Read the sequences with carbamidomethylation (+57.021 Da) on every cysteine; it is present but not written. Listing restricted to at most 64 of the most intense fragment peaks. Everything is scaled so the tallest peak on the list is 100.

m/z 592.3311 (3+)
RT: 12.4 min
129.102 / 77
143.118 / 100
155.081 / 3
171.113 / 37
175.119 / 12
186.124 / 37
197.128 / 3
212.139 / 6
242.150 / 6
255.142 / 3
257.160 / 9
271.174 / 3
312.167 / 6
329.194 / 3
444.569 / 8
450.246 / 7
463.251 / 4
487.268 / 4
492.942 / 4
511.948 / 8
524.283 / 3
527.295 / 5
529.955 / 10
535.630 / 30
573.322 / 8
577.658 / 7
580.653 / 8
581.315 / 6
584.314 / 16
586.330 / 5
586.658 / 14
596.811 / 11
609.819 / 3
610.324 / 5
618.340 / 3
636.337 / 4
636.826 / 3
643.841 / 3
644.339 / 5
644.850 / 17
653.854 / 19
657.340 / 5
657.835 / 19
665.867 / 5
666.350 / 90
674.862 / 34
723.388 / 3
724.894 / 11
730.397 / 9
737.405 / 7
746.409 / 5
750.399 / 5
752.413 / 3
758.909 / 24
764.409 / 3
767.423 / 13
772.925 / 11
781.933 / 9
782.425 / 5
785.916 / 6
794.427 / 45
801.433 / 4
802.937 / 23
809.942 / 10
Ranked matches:
- GIAGKP[+15.9949]GPRGQRGPTGPR, good, 90%
Calculated monoisotopic mass: 1773.9710 Da; Mass error: +0.2 ppm; Matched intensity: 64%; Cleavages seen: 11 of 17; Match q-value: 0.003
Peaks accounted for: 143.118 -> a2, 155.081 -> int(GP), 171.113 -> b2, 175.119 -> y1, 186.124 -> int(GK), 242.150 -> b3, 255.142 -> y2-NH3, 257.160 -> int(AGK), 312.167 -> y3-NH3, 329.194 -> y3, 463.251 -> y9^2, 511.948 -> y15^3, 527.295 -> y5, 535.630 -> y16^3, 573.322 -> y17^3, 581.315 -> y11-NH3^2, 584.314 -> y6, 586.330 -> prec-H2O^3, 586.658 -> prec-NH3^3, 618.340 -> y12^2, 666.350 -> y13-NH3^2, 674.862 -> y13^2, 723.388 -> y7-NH3, 730.397 -> y14-NH3^2, 752.413 -> b16^2, 758.909 -> y15-NH3^2, 767.423 -> y15^2, 794.427 -> y16-NH3^2, 802.937 -> y16^2

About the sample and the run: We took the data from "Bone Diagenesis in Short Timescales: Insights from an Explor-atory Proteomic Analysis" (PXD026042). The sample material stems from Rattus rattus. Recorded for this sample: material: limb bone; extract: acid-insoluble guanidine hydrochloride extract. Digest: trypsin. Measured on Q Exactive HF.